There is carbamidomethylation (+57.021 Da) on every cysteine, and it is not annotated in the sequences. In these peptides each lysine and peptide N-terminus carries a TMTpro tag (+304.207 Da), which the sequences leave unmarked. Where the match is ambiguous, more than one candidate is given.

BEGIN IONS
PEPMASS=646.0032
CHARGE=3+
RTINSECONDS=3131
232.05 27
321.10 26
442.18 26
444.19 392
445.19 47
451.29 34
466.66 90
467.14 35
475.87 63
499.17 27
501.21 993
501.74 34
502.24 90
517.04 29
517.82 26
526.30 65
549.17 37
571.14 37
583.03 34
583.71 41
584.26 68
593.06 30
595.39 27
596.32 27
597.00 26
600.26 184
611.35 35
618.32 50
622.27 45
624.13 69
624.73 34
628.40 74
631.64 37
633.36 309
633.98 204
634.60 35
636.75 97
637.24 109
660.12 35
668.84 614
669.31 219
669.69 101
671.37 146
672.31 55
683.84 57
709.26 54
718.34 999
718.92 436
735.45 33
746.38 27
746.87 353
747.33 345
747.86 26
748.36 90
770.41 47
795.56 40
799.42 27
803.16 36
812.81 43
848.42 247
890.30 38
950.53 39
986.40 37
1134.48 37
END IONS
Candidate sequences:
- GETGTTVTDVAVGPDGR, 90%
Formula: C74[13C]7H135N21[15N]2O31 | Matched intensity: 56% | Bond coverage: 9 of 16 | Precursor neutral mass: 1934.988 Da | Order not fixed by the main ion series: G1-V7, G16-R17
Assignments: 232.05 [y2]; 444.19 [y4]; 445.19 [y4 13C]; 501.21 [y5]; 526.30 [b8^2]; 600.26 [y6]; 633.36 [b10^2]; 668.84 [b11^2]; 671.37 [y7]; 672.31 [y7 13C]; 718.34 [b12^2]; 746.87 [b13^2]; 770.41 [y8]; 795.56 [b14^2]; 950.53 [b7]; 986.40 [y10]

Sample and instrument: Species: Streptomyces formicae. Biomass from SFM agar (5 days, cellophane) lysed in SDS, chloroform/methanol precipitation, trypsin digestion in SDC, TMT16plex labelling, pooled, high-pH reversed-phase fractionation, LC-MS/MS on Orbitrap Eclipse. Experimental condition: material: whole-cell biomass; medium: SFM agar; time: 5 days growth. Proteolysis: trypsin. MS2 spectra: CID, acquired on Orbitrap Eclipse. Low-resolution MS/MS; allow 0.5 m/z on fragment masses.